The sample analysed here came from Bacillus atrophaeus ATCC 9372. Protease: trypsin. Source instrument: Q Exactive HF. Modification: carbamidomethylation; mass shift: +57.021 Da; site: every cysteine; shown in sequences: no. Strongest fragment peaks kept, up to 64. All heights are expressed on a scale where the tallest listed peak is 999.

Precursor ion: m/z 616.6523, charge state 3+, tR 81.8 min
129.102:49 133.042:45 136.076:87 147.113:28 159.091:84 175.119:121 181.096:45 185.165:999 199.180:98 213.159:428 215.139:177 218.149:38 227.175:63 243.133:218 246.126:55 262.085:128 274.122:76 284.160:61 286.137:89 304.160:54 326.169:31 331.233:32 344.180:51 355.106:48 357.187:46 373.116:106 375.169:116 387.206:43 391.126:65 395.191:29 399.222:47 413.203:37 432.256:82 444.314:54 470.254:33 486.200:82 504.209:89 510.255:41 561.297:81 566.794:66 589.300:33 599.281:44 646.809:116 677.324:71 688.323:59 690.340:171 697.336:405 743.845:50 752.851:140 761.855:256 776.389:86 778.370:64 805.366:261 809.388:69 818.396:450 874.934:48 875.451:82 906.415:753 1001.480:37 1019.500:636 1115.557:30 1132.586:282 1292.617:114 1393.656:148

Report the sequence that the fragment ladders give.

Taking the precursor at m/z 616.6523 with its charge of 3+, we get a neutral mass of 1846.935 Da.

From a start of water plus a proton (19.018), the y ions read from the C-terminal end:
y1 175.119: +156.101 = R
y2 304.160: +129.041 = E
y3 432.256: +128.096 = K
y4 561.297: +129.041 = E
y5 690.340: +129.043 = E
y6 805.366: +115.026 = D
y7 906.415: +101.049 = T
y8 1019.500: +113.085 = L/I
y9 1132.586: +113.086 = L/I
y10 1292.617: +160.031 = C(+57.02)
y11 1393.656: +101.039 = T
Last y ion to MH+: 454.29 = an unassigned stretch

Combined: <454.29>TCLLTDEEKER. These steps give only the mass of each gap. I and L are not distinguished.

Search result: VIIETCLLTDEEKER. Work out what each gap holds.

The gap of 454.29 is VIIE, calculated 454.279.
The whole peptide comes to 1846.935 Da, against 1846.935 measured.

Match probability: 0.99
Labelled peaks: y1 175.119; y2 304.160; y3 432.256; y4 561.297; y5 690.340; y6 805.366; y7 906.415; y8 1019.500; y8^2+ 510.255; y9 1132.586; y9^2+ 566.794; y10 1292.617; y10^2+ 646.809; y11 1393.656; y11^2+ 697.336; y12^2+ 761.855; y13^2+ 818.396; y14^2+ 874.934; b2 213.159; y8-H2O 1001.480; y9-NH3 1115.557; y11-H2O^2+ 688.323; y12-H2O^2+ 752.851; y13-H2O^2+ 809.388; a2 185.165; int(II-CO) 199.180; int(LT) 215.139; int(II) 227.175; int(IE) 243.133; int(CL-CO) 246.126; int(TC) 262.085; int(CL) 274.122; int(IET-H2O) 326.169; int(IET) 344.180; int(ETC-H2O) 373.116; int(TCL) 375.169; int(CLL) 387.206; int(ETC) 391.126; int(IETC) 504.209; Imm-C(cam) 133.042